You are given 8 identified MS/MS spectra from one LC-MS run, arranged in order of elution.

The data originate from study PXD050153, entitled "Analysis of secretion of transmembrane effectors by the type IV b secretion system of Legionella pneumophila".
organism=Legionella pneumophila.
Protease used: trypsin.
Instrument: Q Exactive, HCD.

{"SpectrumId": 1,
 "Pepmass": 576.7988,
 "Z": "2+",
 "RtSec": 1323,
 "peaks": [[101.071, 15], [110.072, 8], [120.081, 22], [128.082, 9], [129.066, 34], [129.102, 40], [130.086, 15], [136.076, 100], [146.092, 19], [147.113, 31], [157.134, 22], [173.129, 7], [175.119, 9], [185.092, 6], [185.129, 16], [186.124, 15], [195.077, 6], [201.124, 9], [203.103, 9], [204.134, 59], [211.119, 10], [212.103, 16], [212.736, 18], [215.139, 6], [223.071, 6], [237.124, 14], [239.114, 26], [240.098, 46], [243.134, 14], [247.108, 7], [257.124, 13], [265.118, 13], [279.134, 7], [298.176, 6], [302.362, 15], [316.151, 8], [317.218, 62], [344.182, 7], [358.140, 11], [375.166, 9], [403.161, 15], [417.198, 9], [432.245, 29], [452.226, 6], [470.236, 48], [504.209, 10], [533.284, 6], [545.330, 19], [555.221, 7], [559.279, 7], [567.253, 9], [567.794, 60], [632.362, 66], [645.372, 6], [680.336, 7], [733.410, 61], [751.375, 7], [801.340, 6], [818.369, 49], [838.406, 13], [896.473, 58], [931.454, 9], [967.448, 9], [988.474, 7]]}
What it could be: {"QQYTSLDLGK": 0.99}
Cleavages seen: 8 of 9 | Precursor neutral mass: 1151.583 Da
Assignments:
- 101.07: a1
- 129.10: y1-18
- 130.09: y1-17
- 136.08: imm. Y
- 147.11: y1
- 173.13: int SL-28
- 186.12: y2-18
- 201.12: int SL
- 204.13: y2
- 237.12: int YT-28
- 239.11: b2-18
- 240.10: b2-17
- 247.11: int YT-18
- 257.12: b2
- 265.12: int YT
- 316.15: int SLD
- 317.22: y3
- 403.16: b3-17
- 417.20: int TSLD
- 432.25: y4
- 504.21: b4-17
- 545.33: y5
- 567.79: precursor-18^2
- 632.36: y6
- 733.41: y7
- 818.37: b7-18
- 896.47: y8
- 931.45: b8-18
- 988.47: b9-18

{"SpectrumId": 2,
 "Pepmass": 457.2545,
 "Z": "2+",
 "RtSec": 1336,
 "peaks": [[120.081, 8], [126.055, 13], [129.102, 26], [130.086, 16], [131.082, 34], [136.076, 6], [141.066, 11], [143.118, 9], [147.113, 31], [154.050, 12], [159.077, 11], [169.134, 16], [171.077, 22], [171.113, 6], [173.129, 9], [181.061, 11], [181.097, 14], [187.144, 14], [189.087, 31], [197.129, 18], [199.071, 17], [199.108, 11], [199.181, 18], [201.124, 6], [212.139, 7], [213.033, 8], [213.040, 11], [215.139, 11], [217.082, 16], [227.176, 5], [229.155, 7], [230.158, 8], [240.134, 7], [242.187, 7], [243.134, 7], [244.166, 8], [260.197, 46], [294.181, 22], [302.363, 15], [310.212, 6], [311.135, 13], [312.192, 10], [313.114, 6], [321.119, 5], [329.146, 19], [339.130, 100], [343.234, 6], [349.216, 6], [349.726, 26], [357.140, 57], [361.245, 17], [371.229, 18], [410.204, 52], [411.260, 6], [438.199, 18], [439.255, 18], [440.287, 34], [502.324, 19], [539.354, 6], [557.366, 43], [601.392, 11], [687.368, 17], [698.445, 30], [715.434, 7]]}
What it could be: {"(pyro)-QSGTVPTLK": 0.99}
Cleavages seen: 5 of 8 | Precursor neutral mass: 912.494 Da
Assignments:
- 129.10: y1-18
- 130.09: y1-17
- 147.11: y1
- 171.08: a2
- 181.06: b2-18
- 199.07: b2
- 242.19: y2-18
- 260.20: y2
- 294.18: int PTL-18
- 312.19: int PTL
- 329.15: a4
- 339.13: b4-18
- 343.23: y3-18
- 349.22: y7-18^2
- 357.14: b4
- 361.25: y3
- 411.26: int VPTL
- 438.20: b5-18
- 440.29: y4-18
- 539.35: y5-18
- 557.37: y5
- 715.43: y7

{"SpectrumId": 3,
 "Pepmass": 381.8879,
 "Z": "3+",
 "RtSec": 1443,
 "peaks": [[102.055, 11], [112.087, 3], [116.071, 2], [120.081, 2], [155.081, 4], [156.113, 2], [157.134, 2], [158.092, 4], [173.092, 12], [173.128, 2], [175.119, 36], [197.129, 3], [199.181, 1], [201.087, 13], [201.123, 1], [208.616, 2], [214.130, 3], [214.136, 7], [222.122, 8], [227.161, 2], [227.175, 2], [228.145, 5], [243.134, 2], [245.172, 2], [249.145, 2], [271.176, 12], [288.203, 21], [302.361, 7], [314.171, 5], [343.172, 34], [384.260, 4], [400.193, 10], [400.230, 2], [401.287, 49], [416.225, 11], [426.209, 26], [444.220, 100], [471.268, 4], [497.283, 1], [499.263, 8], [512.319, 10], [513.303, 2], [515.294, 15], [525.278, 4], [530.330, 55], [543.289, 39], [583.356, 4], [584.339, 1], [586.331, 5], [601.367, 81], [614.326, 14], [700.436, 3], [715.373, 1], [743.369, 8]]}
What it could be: {"RADTVAEILR": 0.99}
Cleavages seen: 8 of 9 | Precursor neutral mass: 1142.642 Da
Assignments:
- 102.06: imm. E
- 112.09: imm. R-17
- 158.09: y1-17
- 173.09: int AE-28
- 173.13: int TV-28
- 175.12: y1
- 199.18: int IL-28
- 201.09: int AE
- 201.12: int TV
- 227.18: int IL
- 228.15: b2
- 243.13: int EI
- 271.18: y2-17
- 288.20: y2
- 314.17: int AEI
- 343.17: b3
- 384.26: y3-17
- 401.29: y3
- 416.23: a4
- 426.21: b4-18
- 444.22: b4
- 512.32: y4-18
- 513.30: y4-17
- 515.29: a5
- 525.28: b5-18
- 530.33: y4
- 543.29: b5
- 583.36: y5-18
- 584.34: y5-17
- 586.33: a6
- 601.37: y5
- 614.33: b6
- 700.44: y6
- 715.37: a7
- 743.37: b7

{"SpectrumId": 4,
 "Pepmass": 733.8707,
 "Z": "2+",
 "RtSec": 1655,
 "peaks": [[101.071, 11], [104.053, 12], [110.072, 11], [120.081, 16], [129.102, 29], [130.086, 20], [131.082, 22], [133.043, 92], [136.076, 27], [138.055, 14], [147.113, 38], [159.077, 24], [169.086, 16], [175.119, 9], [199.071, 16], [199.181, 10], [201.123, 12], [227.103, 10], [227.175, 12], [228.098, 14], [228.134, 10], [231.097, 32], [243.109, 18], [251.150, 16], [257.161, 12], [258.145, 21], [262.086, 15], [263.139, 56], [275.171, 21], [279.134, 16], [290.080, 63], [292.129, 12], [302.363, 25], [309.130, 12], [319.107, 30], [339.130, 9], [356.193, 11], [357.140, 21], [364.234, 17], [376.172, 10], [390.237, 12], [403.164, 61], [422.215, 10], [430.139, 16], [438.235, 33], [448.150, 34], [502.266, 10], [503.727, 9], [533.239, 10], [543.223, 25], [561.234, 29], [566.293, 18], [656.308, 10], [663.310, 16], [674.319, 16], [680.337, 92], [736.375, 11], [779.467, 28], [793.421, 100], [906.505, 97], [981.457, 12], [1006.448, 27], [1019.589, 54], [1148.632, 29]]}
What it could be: {"SAC(cam)ELLINQYQK": 0.99}
Cleavages seen: 10 of 11 | Precursor neutral mass: 1465.727 Da
Assignments:
- 101.07: imm. Q
- 129.10: y1-18
- 130.09: y1-17
- 131.08: a2
- 133.04: imm. C(cam)
- 136.08: imm. Y
- 147.11: y1
- 159.08: b2
- 199.18: int LL-28
- 227.18: int LL
- 228.13: int IN
- 243.11: int NQ
- 257.16: y2-18
- 258.15: y2-17
- 262.09: int C(cam)E-28
- 275.17: y2
- 290.08: int C(cam)E
- 292.13: int QY
- 319.11: b3
- 356.19: int INQ
- 403.16: int C(cam)EL
- 430.14: b4-18
- 438.24: y3
- 448.15: b4
- 533.24: a5
- 543.22: b5-18
- 561.23: b5
- 566.29: y4
- 656.31: b6-18
- 663.31: y5-17
- 674.32: b6
- 680.34: y5
- 793.42: y6
- 906.51: y7
- 1019.59: y8
- 1148.63: y9

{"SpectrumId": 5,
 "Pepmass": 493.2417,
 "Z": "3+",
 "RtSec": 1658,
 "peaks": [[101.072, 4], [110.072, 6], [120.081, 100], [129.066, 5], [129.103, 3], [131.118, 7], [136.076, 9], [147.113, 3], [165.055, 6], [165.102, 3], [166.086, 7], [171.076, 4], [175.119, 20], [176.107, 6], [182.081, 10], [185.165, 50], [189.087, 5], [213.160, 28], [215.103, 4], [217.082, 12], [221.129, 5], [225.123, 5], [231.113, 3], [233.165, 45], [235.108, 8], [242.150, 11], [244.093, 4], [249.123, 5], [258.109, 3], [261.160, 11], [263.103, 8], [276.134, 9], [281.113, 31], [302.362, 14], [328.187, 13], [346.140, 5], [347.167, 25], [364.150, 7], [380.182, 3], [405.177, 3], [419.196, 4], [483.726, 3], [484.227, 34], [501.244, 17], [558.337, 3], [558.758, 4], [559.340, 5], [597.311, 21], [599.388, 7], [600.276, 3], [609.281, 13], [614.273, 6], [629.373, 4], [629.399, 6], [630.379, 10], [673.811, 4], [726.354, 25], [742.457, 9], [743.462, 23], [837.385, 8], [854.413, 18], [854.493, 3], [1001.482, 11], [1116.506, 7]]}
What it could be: {"IFTDFQELHGDR": 0.99}
Cleavages seen: 9 of 11 | Precursor neutral mass: 1476.703 Da
Assignments:
- 101.07: imm. Q
- 110.07: imm. H
- 120.08: imm. F
- 175.12: y1
- 189.09: int TD-28
- 217.08: int TD
- 221.13: int FT-28
- 231.11: int FT-18
- 233.17: a2
- 235.11: int DF-28
- 249.12: int FT
- 258.11: int QE
- 261.16: b2
- 263.10: int DF
- 276.13: int FQ
- 346.14: int FTD-18
- 347.17: y3
- 364.15: int FTD
- 405.18: int FQE
- 419.20: y7-17^2
- 484.23: y4
- 501.24: y8^2
- 558.76: y9^2
- 597.31: y5
- 600.28: y10-18^2
- 609.28: y10^2
- 673.81: y11-18^2
- 726.35: y6
- 837.39: y7-17
- 854.41: y7
- 1001.48: y8
- 1116.51: y9

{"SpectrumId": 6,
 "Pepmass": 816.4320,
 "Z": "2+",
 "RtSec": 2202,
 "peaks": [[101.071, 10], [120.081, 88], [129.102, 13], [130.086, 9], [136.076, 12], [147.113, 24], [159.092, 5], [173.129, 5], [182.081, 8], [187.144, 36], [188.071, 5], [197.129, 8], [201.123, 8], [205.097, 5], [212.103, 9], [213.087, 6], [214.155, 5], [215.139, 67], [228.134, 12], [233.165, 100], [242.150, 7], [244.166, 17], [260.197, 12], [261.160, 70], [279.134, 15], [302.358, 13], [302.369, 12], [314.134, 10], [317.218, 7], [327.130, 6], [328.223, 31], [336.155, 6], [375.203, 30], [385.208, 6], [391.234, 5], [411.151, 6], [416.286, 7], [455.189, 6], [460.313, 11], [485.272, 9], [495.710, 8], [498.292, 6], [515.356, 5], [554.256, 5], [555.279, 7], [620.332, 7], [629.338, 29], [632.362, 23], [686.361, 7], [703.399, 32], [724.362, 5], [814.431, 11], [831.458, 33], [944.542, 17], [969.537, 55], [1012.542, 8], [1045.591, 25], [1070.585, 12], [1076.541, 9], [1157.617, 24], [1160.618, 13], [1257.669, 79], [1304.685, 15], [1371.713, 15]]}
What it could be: {"FLNPDTLQAGDSIIK": 0.90}
Cleavages seen: 11 of 14 | Precursor neutral mass: 1630.849 Da
Assignments:
- 101.07: imm. Q
- 120.08: imm. F
- 129.10: y1-18
- 130.09: y1-17
- 147.11: y1
- 173.13: int SI-28
- 201.12: int SI
- 212.10: int NP
- 213.09: int PD
- 214.16: int LQ-28
- 228.13: int LN
- 233.17: a2
- 242.15: int LQ
- 260.20: y2
- 261.16: b2
- 314.13: int PDT
- 327.13: int NPD
- 375.20: b3
- 460.31: y4
- 555.28: int PDTLQ
- 620.33: y12-18^2
- 629.34: y12^2
- 632.36: y6
- 686.36: y13^2
- 703.40: y7
- 814.43: y8-17
- 831.46: y8
- 944.54: y9
- 1045.59: y10
- 1160.62: y11
- 1257.67: y12
- 1371.71: y13
Further peaks fit a co-eluting peptide: TLLFSTPQNDVVAVK/2 at m/z 816.45, with b2 215.14, y3 317.22, b3 328.22, y4 416.29, y5 515.36, y9 969.54, y10 1070.59, y11 1157.62, y12 1304.69

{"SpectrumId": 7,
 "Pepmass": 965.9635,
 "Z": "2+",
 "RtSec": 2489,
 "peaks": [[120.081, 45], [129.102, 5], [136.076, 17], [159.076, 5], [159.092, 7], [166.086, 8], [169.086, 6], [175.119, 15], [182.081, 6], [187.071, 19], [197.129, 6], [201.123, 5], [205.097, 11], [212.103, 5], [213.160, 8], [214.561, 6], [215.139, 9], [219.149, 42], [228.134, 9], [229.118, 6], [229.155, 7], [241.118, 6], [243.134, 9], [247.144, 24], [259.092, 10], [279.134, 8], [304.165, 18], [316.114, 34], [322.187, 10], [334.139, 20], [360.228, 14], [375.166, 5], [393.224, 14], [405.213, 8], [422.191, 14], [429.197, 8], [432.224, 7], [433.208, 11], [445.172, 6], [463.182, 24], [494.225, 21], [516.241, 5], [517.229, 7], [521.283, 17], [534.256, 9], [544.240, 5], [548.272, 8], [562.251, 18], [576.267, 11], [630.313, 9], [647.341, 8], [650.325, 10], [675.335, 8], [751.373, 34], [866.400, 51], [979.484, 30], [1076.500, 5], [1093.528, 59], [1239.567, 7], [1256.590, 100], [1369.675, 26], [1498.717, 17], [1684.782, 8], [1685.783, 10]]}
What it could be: {"VFGEEIYNLDTEQAFR": 0.99}
Cleavages seen: 14 of 15 | Precursor neutral mass: 1929.912 Da
Assignments:
- 120.08: imm. F
- 136.08: imm. Y
- 159.08: int GE-28
- 175.12: y1
- 187.07: int GE
- 201.12: int LD-28
- 205.10: int FG
- 215.14: int EI-28
- 219.15: a2
- 228.13: int NL
- 229.12: int LD
- 243.13: int EI
- 247.14: b2
- 259.09: int EE
- 304.17: b3
- 316.11: int GEE
- 322.19: y2
- 334.14: int FGE
- 393.22: y3
- 405.21: a4
- 429.20: int GEEI
- 433.21: b4
- 463.18: int FGEE
- 521.28: y4
- 534.26: a5
- 544.24: b5-18
- 562.25: b5
- 647.34: a6
- 650.33: y5
- 675.34: b6
- 751.37: y6
- 866.40: y7
- 979.48: y8
- 1076.50: y9-17
- 1093.53: y9
- 1239.57: y10-17
- 1256.59: y10
- 1369.68: y11
- 1498.72: y12
- 1684.78: y14
- 1685.78: y14 isotope

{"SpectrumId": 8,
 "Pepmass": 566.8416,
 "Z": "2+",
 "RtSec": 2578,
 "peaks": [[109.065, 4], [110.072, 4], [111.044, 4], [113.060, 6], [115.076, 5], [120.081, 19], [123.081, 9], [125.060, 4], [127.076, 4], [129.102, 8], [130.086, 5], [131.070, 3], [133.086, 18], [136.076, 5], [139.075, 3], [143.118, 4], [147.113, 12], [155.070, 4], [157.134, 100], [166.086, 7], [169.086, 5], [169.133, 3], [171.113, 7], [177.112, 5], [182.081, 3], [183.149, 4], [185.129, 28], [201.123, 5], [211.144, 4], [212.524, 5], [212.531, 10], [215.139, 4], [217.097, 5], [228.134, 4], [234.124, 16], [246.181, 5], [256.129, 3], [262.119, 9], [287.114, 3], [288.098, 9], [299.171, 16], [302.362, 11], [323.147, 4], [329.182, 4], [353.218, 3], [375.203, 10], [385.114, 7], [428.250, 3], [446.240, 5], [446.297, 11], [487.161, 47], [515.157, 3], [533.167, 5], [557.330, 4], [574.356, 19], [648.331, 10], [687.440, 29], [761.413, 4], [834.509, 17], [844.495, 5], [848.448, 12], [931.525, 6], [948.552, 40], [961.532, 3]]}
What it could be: {"AINFIQSLVK": 0.99}
Cleavages seen: 7 of 9 | Precursor neutral mass: 1131.669 Da
Assignments:
- 120.08: imm. F
- 129.10: y1-18
- 130.09: y1-17
- 147.11: y1
- 157.13: a2
- 185.13: b2
- 201.12: int SL
- 228.13: int IN
- 234.12: int NF-28
- 246.18: y2
- 262.12: int NF
- 299.17: b3
- 329.18: int IQS
- 375.20: int INF
- 428.25: int QSLV
- 446.24: b4
- 446.30: y4
- 557.33: y5-17
- 574.36: y5
- 687.44: y6
- 834.51: y7
- 931.53: y8-17
- 948.55: y8